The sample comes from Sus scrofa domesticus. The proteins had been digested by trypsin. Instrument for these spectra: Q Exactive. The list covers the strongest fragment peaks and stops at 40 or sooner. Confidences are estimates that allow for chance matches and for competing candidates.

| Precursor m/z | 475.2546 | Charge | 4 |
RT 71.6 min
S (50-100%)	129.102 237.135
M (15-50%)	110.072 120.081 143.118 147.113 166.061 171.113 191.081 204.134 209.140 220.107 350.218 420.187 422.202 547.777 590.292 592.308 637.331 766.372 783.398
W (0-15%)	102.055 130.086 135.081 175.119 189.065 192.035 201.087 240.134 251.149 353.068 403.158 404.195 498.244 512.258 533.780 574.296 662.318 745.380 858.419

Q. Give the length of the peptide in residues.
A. 17 residues.

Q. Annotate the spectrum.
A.
147.113,y1
204.134,y2
422.202,y3
592.308,y5
237.135,b2
350.218,b3
637.331,b6
766.372,b7
512.258,b9^2+
547.777,b10^2+
129.102,y1-H2O
130.086,y1-NH3
404.195,y3-H2O
209.140,a2
143.118,int AV-CO
171.113,int AV
201.087,int AE
251.149,int HL
102.055,imm E
110.072,imm H

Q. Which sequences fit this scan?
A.
1. VHLSAEEKEAVLGLW[+31.9898]GK, 90%